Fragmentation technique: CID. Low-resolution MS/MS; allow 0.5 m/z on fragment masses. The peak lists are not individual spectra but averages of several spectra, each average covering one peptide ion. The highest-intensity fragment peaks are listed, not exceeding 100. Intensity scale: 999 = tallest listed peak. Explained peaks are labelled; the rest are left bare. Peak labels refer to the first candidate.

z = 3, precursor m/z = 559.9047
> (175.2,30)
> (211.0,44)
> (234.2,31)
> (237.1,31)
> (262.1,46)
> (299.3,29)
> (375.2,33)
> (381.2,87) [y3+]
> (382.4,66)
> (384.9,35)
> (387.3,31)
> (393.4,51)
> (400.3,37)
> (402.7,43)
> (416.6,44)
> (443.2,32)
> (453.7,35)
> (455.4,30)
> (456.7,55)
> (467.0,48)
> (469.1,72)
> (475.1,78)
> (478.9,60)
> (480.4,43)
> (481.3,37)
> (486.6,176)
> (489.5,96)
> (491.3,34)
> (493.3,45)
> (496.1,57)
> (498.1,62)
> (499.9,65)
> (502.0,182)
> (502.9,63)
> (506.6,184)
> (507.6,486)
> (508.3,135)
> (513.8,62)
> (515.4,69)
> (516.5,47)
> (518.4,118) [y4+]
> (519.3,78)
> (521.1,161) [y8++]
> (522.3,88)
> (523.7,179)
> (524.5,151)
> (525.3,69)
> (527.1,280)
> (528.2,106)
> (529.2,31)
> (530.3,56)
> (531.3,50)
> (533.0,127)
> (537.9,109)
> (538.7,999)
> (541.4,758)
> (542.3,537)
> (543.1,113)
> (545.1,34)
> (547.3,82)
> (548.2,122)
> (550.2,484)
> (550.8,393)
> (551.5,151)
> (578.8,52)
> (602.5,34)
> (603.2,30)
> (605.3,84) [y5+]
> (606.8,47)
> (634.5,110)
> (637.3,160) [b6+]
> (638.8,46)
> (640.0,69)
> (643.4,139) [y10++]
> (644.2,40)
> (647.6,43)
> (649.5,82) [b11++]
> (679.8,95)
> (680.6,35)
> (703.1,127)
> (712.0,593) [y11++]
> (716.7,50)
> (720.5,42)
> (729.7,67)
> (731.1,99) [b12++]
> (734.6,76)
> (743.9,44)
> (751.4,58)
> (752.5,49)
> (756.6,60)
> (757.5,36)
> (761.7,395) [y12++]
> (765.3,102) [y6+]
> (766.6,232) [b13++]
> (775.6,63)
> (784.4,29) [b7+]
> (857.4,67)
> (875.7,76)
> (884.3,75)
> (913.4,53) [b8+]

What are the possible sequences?
GVVHEDM[Oxidation]EC[Carbamidomethyl]SHYAK (confidence 99%)